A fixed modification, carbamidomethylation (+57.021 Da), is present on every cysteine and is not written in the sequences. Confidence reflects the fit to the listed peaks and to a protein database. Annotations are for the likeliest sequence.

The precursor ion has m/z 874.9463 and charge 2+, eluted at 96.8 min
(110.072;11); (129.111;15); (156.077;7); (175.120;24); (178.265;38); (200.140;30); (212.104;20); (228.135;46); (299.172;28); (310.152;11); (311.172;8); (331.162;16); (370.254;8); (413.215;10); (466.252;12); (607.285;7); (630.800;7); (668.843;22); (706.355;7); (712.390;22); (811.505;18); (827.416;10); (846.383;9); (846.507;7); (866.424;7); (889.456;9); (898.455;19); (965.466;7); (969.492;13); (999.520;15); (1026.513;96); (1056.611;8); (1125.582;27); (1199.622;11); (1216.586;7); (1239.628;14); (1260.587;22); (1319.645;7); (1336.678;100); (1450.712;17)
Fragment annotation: 156.08 is y1 +H, 310.15 is y3 +PG, 466.25 is y4 +R, 712.39 is y6 +FV, 827.42 is y7 +D, 898.46 is y8 +A, 969.49 is y9 +A, 1026.51 is y10 +G, 1125.58 is y11 +V, 1239.63 is y12 +N, 1336.68 is y13 +P, 668.84 is y13++, 1450.71 is y14 +N, 228.14 is b2 +NL, 299.17 is b3 +A, 413.22 is b4 +N, 1319.65 is y13-NH3, 607.29 is b6-NH3, 706.36 is b7-NH3, 200.14 is a2, 212.10 is internal NP, 311.17 is internal PNV, 110.07 is Imm-H
Call: NLANPNVGAADFVRPGH
Posterior probability: 99%
Lower-ranked matches: n/a
Modified residues: none; Elemental formula: C76H117N25O23; Matched intensity: 71%; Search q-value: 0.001; Neutral mass: 1747.878 Da; Residues the ladder does not order: N1-L2, F12-V13, P15-G16

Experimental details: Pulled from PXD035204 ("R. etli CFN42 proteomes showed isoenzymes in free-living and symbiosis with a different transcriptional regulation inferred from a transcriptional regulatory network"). Material from Rhizobium etli CFN 42 was analysed. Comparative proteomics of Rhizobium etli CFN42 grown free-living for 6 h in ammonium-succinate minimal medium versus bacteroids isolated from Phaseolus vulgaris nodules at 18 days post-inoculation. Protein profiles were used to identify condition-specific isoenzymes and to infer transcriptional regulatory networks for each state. Experimental condition: strain: CFN42; material: free-living cells; setting: free-living culture; time: 6 h growth; medium: minimal medium with ammonium chloride and succinate. The digesting enzyme was trypsin. How were the spectra acquired? On LTQ, using HCD.